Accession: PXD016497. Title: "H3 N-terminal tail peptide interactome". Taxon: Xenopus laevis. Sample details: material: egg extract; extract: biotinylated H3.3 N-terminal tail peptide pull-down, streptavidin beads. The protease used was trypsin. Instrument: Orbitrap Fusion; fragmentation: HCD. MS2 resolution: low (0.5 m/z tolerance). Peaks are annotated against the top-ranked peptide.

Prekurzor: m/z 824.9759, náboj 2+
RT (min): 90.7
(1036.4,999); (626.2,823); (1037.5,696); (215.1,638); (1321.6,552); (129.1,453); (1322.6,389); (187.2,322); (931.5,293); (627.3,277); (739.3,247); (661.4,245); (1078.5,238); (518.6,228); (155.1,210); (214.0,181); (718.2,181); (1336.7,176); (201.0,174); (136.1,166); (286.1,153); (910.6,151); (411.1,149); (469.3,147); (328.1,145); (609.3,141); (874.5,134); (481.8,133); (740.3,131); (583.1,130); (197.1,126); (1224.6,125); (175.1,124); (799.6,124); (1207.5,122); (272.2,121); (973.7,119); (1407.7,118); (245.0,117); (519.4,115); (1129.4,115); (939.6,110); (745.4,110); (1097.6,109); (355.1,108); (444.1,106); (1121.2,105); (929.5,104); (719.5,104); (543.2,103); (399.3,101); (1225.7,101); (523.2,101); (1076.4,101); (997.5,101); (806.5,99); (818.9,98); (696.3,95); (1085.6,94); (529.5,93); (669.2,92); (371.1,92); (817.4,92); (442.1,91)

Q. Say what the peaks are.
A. y1 (175.1); y6 (626.2); y7 (739.3); y9 (939.6); y10 (1036.4); y12 (1224.6); y13 (1321.6); y13++ (661.4); b2 (215.1); b3 (328.1); y2-NH3 (245.0); y6-NH3 (609.3); y12-NH3 (1207.5); b2-H2O (197.1); a2 (187.2); y6 isotope (627.3); y7 isotope (740.3); y10 isotope (1037.5); y12 isotope (1225.7); y13 isotope (1322.6)

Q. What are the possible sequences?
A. TIIPGMPTVIPPGLSR
Reliability: very strong, 99%
Also possible: none in contention

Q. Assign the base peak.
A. m/z 1036.4 corresponds to y10, i.e. the last 10 residues (PTVIPPGLSR), charge 1+.

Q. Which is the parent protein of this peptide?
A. Branchpoint-bridging protein (XELAEV_18024162mg, A0A974CX82), residues 100 to 115; the same sequence is also encoded elsewhere (other genes: 1).

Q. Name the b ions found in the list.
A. b2 and b3.

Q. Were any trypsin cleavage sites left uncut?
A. No missed cleavages.